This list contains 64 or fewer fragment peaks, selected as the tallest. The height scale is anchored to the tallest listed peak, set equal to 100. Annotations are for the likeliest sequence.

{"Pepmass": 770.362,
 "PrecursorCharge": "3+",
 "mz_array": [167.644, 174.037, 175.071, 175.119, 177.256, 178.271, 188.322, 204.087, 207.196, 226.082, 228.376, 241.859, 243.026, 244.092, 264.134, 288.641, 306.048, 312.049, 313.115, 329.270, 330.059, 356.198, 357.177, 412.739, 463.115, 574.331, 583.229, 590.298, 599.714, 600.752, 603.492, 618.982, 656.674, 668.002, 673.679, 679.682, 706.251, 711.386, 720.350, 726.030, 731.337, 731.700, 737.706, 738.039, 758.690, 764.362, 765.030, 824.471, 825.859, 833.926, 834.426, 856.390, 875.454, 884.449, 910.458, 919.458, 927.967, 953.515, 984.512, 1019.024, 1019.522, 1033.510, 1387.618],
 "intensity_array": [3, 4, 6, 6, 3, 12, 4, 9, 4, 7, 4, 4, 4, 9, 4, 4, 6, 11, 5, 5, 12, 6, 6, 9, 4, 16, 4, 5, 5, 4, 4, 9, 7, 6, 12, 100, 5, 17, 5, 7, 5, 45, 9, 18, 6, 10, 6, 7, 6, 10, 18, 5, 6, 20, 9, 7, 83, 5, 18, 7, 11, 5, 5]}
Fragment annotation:
175.119  y1
574.331  y5
711.386  y6
356.198  y6++
824.471  y7
412.739  y7++
953.515  y8
833.926  y14++
884.449  y15++
927.967  y16++
984.512  y17++
656.674  y17+++
175.071  b2
919.458  y16-NH3++
244.092  b3-H3PO4
357.177  b4-H3PO4
1387.618  b13-H3PO4
737.706  precursor-H3PO4+++
764.362  precursor-H2O+++
738.039  precursor-H3PO4+++ isotope
834.426  y14++ isotope
Interpretation: SSS[+79.9663]ISTTEREPTELHNSVVR - 90%
Molecular formula: C91H154N29O39P; Share of listed intensity explained: 43%; Residues whose order the peaks leave open: T7-T12, N16-V19

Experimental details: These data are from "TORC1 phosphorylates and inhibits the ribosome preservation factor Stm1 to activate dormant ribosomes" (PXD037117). The study covers Saccharomyces cerevisiae and Homo sapiens. Experimental condition: extract: phosphopeptides (Fe(III)-IMAC enrichment). Note that the instrument was Orbitrap Fusion Lumos.